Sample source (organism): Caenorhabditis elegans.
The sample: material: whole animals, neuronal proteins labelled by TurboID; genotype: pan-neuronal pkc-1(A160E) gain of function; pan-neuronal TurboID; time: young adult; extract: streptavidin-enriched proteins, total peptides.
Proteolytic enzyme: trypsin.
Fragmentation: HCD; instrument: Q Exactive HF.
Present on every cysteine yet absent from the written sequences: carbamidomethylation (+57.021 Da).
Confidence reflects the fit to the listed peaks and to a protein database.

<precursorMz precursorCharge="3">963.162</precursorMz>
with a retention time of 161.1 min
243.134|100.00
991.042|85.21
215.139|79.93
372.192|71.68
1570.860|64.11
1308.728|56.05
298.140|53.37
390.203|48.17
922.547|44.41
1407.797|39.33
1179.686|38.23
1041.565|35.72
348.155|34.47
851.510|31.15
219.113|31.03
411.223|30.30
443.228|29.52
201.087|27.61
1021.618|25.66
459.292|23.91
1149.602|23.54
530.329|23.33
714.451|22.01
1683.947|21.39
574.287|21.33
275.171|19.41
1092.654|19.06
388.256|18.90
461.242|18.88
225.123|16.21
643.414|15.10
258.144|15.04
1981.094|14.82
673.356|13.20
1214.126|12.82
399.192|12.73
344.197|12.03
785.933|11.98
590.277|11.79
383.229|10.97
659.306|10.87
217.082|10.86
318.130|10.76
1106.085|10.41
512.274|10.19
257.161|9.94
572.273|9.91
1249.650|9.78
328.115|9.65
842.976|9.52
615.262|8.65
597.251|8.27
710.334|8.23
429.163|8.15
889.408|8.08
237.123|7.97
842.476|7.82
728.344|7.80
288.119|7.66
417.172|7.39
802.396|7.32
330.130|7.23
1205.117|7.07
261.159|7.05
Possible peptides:
1. ELFAESETPAEIYVESAVAHALAALQK: high, 99%
Modifications: none; Cleavages seen: 22 of 26; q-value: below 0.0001; Order not shown by the fragments: E1-L2, P9-E11, Q26-K27
Ions assigned:
275.171	y2
388.256	y3
459.292	y4
530.329	y5
643.414	y6
714.451	y7
851.510	y8
922.547	y9
1021.618	y10
1092.654	y11
1179.686	y12
1308.728	y13
1407.797	y14
1570.860	y15
785.933	y15²⁺
1683.947	y16
842.476	y16²⁺
991.042	y19²⁺
1041.565	y20²⁺
1106.085	y21²⁺
1149.602	y22²⁺
1214.126	y23²⁺
1249.650	y24²⁺
243.134	b2
390.203	b3
461.242	b4
590.277	b5
257.161	y2-H2O
258.144	y2-NH3
1205.117	y23-H2O²⁺
225.123	b2-H2O
372.192	b3-H2O
443.228	b4-H2O
572.273	b5-H2O
659.306	b6-H2O
215.139	a2
201.087	int AE
217.082	int ES
219.113	int FA
261.159	int LF
288.119	int AES
298.140	int PAE
318.130	int SET
348.155	int FAE
411.223	int PAEI
574.287	int PAEIY
673.356	int PAEIYV
842.976	y16²⁺+i